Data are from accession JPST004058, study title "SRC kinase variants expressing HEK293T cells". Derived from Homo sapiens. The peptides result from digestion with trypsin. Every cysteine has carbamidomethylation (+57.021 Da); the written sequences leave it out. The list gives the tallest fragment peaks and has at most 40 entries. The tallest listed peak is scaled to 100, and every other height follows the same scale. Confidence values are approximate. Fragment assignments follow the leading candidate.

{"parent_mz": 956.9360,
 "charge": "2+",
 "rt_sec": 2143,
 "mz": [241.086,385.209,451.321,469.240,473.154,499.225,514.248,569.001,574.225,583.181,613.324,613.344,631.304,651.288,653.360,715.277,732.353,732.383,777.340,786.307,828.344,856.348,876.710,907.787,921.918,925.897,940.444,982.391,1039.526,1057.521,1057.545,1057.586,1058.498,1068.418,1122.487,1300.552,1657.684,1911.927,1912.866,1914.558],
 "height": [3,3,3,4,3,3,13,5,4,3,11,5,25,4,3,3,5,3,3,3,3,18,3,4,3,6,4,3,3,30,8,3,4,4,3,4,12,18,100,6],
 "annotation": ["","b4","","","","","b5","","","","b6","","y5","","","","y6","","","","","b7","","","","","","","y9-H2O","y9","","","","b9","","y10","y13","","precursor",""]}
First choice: AALEEVY(+79.97)PDLTPEETR, 99%
PTMs: phosphorylation on Y7; Explained intensity: 65%; Source protein: 5'-3' exoribonuclease 2 (XRN2, Q9H0D6); Taxon: Homo sapiens